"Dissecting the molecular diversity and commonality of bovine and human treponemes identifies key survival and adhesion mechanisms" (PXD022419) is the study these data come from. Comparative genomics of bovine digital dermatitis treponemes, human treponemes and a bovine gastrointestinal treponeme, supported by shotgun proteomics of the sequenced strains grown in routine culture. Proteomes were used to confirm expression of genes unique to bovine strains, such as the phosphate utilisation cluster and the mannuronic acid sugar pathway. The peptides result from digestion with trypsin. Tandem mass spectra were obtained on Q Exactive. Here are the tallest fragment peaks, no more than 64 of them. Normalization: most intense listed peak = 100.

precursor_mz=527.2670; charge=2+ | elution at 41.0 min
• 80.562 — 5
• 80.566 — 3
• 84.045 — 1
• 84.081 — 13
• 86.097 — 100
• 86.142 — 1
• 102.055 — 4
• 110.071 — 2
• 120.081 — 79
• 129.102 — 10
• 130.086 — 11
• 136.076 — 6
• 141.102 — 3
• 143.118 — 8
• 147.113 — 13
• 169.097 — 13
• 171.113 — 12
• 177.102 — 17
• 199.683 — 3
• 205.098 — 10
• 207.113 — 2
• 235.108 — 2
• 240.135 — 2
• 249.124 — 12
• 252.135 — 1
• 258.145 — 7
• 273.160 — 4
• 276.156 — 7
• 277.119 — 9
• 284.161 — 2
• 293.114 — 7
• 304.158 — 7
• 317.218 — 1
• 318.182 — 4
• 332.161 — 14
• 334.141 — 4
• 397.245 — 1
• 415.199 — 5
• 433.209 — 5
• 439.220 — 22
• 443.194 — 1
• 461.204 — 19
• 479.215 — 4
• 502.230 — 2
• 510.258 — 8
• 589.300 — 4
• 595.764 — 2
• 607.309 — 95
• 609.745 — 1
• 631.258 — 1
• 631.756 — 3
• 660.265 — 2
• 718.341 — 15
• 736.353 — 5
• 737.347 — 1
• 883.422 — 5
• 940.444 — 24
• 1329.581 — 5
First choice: LGFEPAYEK
Confidence: tentative
Also possible: IGFEPAYEK (tentative)
Ion assignments (top candidate):
147.113 y1
276.156 y2
439.220 y3
510.258 y4
607.309 y5
304.158 y5++
736.353 y6
883.422 y7
940.444 y8
171.113 b2
318.182 b3
129.102 y1-H2O
130.086 y1-NH3
258.145 y2-H2O
589.300 y5-H2O
718.341 y6-H2O
433.209 y7-H2O++
143.118 a2
141.102 internal PA-CO
169.097 internal PA
177.102 internal GF-CO
205.098 internal GF
207.113 internal AY-CO
235.108 internal AY
249.124 internal FE-CO
277.119 internal FE
293.114 internal YE
332.161 internal PAY
334.141 internal GFE
461.204 internal EPAY
84.045 E-H2O immonium
84.081 K-NH3 immonium
86.097 L/I immonium
102.055 E immonium
120.081 F immonium
136.076 Y immonium